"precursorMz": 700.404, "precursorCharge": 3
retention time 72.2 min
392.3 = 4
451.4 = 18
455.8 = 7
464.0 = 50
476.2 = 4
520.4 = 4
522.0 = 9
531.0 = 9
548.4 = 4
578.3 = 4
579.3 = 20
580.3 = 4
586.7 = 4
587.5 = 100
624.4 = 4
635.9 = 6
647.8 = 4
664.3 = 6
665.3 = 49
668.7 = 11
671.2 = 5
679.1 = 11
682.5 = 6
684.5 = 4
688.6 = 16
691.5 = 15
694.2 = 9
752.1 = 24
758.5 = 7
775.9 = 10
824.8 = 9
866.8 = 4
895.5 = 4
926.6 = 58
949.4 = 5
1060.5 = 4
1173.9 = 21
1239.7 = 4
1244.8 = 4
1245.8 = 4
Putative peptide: [TMTpro]-SPGIVSTNLPSYQK[TMTpro] (prob. 90%)
Modifications: a TMTpro tag on the N-terminus and a TMTpro tag on K14
Monoisotopic mass: 2098.1920 Da
Intensity explained: 64%
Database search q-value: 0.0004
Protein match: Myotubularin-related protein 13 (SBF2, Q86WG5)
Position in protein: 1687-1700
Taxon: Homo sapiens
Neutral mass: 2098.190 Da
Labelled peaks: 587.5 (b9 2+), 926.6 (y5), 464.0 (y5 2+), 752.1 (b12-H2O 2+), 1173.9 (b9), 579.3 (y2), 451.4 (y1), 522.0 (b8-H2O 2+), 531.0 (b8 2+), 824.8 (b13 2+), 758.5 (b5), 635.9 (b10 2+), 520.4 (y6 2+), 392.3 (b1), 580.3 (y2 13C), 1060.5 (b8)

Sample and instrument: Sample from Homo sapiens. Urea lysis, reduction/alkylation, LysC/trypsin digestion, TMTpro 16-plex labelling, high-pH RP fractionation (24 proteome fractions; Fe-NTA then TiO2 phosphoenrichment), nanoLC C18 120 min on Orbitrap Fusion Lumos, SPS-MS3 for proteome, HCD MS2 for phosphoproteome. Experimental condition: material: cultured cells; health: pancreatic ductal adenocarcinoma (KRAS mutant); extract: total peptides (global proteome); multiplexed conditions: SCH772984 1 uM vs vehicle (DMSO), 1 h and 24 h; fraction: 16. Digestion enzyme: trypsin. Fragment spectra were generated by CID and measured on Orbitrap Fusion Lumos. Expect fragment mass errors of up to 0.5 m/z.